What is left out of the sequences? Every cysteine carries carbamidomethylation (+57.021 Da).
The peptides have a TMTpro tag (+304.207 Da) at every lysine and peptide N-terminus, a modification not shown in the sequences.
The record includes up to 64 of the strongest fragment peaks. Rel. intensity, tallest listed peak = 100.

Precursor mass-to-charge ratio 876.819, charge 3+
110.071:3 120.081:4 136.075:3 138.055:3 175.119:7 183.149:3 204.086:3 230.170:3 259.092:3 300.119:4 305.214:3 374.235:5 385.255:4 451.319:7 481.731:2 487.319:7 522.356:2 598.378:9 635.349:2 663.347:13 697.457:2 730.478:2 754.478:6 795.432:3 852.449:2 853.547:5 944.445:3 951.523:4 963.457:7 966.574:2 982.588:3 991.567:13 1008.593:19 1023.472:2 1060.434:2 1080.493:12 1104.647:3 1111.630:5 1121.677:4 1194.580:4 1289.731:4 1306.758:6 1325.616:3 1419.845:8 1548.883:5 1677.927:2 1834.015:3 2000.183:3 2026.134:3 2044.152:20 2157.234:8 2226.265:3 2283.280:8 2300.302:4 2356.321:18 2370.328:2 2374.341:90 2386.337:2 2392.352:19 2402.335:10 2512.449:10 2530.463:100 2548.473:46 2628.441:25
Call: S[+79.9663]LPLGVEELGQLPLAEGRPLR
Probability: 99%
Also possible: none
Modifications: phosphorylation on S1 | Matched intensity: 31% | Bond coverage: 13 of 20 | Source protein: Regulator of G-protein signaling 14 (Rgs14, O08773) | Organism: Rattus norvegicus | Order not shown by the fragments: P3-L4, G10-Q11, P13-E16, G17-R18, P19-L20
Assignments: y1 175.12, y3 385.26, y5 598.38, y9 1008.59, y10 1121.68, y12 1306.76, y13 1419.85, y14 1548.88, y15 1677.93, y17 1834.02, y19 2044.15, y20 2157.23, b4 795.43, b5 852.45, b6 951.52, y9-NH3 991.57, y10-NH3 1104.65, y12-NH3 1289.73, y19-H2O 2026.13, b2-H3PO4 487.32, b4-H3PO4 697.46, b5-H3PO4 754.48, b6-H3PO4 853.55, b7-H3PO4 982.59, b8-H3PO4 1111.63, precursor 2628.44, intact tag 305.21

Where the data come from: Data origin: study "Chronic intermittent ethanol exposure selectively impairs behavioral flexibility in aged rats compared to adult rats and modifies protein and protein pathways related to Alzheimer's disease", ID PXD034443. Sample source (organism): Rattus norvegicus. Experimental condition: material: hippocampus; time: young adult (8 weeks old at start); extract: phosphopeptide enrichment; tmt mix: ethanol gavage and water gavage rats; fraction: 10. Proteins were cut into peptides with trypsin. The data come from Q Exactive HF.